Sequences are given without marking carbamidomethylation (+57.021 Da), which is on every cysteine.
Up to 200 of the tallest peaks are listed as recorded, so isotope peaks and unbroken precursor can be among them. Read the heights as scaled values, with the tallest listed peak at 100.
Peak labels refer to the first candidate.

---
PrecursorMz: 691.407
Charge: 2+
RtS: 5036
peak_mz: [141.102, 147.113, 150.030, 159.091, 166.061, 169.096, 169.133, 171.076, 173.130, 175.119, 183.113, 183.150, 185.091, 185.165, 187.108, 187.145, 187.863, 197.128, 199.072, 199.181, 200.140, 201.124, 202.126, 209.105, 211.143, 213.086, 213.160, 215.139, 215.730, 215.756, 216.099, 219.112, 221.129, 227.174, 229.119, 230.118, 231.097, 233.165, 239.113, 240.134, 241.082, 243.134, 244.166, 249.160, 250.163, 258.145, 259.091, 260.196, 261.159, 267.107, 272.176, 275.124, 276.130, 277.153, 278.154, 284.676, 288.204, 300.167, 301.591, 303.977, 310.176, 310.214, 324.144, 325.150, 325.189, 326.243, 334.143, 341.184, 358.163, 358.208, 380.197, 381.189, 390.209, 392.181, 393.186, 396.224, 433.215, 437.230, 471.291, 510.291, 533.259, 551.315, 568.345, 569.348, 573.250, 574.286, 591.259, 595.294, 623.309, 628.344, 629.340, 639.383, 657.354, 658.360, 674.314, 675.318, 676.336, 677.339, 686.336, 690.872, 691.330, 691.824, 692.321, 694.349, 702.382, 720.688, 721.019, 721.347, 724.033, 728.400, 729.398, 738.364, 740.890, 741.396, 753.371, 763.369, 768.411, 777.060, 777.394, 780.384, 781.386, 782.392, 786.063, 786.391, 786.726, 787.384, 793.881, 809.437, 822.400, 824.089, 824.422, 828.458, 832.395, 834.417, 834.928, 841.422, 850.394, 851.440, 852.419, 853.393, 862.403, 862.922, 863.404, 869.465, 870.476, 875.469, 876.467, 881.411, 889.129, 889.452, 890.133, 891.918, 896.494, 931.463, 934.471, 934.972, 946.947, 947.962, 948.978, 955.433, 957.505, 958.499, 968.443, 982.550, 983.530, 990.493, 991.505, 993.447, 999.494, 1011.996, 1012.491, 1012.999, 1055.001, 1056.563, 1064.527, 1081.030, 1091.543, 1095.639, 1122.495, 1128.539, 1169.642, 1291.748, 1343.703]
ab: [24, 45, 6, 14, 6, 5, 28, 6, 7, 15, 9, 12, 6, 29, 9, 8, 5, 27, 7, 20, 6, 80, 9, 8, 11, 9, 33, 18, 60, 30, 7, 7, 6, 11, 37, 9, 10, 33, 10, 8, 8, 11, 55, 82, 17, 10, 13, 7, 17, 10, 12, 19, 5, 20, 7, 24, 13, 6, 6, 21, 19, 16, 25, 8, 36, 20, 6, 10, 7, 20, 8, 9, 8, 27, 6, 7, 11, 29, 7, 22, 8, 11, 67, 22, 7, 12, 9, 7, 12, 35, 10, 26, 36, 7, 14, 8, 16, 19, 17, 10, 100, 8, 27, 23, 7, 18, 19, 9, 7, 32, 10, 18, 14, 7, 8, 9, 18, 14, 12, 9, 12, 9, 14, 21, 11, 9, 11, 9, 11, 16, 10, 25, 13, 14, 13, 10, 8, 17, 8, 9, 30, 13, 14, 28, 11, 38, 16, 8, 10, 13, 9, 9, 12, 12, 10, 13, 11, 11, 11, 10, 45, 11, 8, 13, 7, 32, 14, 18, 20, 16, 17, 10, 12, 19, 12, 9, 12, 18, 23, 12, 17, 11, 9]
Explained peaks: 175.119: y1 +R; 288.204: y2 +L; 628.344: y5 +PQD; 828.458: y7 +SI; 957.505: y8 +E; 1056.563: y9 +V; 1169.642: y10 +L; 213.160: b2 +LV; 326.243: b3 +L; 185.165: a2
Candidate sequences:
- LVLVESIPQDLR (0.90)
Theoretical neutral mass: 1380.7977 Da
Intensity explained: 8%
Backbone bonds with an ion: 7 of 11
Protein: spleen exonuclease (PLD4, A0AAA9RYQ6)
Protein positions: 257-268
Order not shown by the fragments: L1-V2, S6-I7, P8-D10
Apparently also in the isolation window: VDGHTLASSNTDFAFSLYK, 3+, precursor 691.67. Ions: 147.113: y1; 310.176: y2; 510.291: y4; 694.349: b7; 728.400: y6; 781.386: b8; 875.469: y7; 990.493: y8; 1091.543: y9

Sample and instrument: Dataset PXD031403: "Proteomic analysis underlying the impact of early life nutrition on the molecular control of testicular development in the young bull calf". Species of origin: Bos taurus. Conditions of this sample: material: testes parenchyma. Proteolysis was carried out with trypsin. The peptide ions were fragmented by HCD; the mass spectrometer was Q Exactive.